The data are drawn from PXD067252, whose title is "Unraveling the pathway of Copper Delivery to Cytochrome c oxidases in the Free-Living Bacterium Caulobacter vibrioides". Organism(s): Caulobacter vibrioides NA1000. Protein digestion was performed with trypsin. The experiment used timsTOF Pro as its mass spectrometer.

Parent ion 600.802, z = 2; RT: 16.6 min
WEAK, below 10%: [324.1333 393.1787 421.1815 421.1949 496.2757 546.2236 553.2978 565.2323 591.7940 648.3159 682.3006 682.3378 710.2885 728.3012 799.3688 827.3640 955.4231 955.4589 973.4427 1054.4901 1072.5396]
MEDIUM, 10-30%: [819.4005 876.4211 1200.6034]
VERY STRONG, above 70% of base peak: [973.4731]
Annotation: 496.2757 [y4+], 553.2978 [y5+ +G], 682.3378 [y6+ +E], 819.4005 [y7+ +H], 876.4211 [y8+ +G], 973.4731 [y9+ +P], 1072.5396 [y10+ +V], 648.3159 [b7+], 955.4231 [b10+ +GSY], 1054.4901 [b11+ +V], 955.4589 [y9-H2O+], 591.7940 [prec-H2O++], 1200.6034 [prec+], 421.1815 [internal PGHE], 565.2323 [internal PGHEGS]
Shortlist: {"GAVPGHEGSYVK": "99%"}
Mods: none; Molecular formula: C53H81N15O17; Theoretical neutral mass: 1199.5935 Da; Matched intensity: 86%; Backbone bonds with an ion: 9 of 11; Source protein: Large ribosomal subunit protein uL3 (rplC, Q9A8V3); Order not fixed by the main ion series: G1-A2, S9-Y10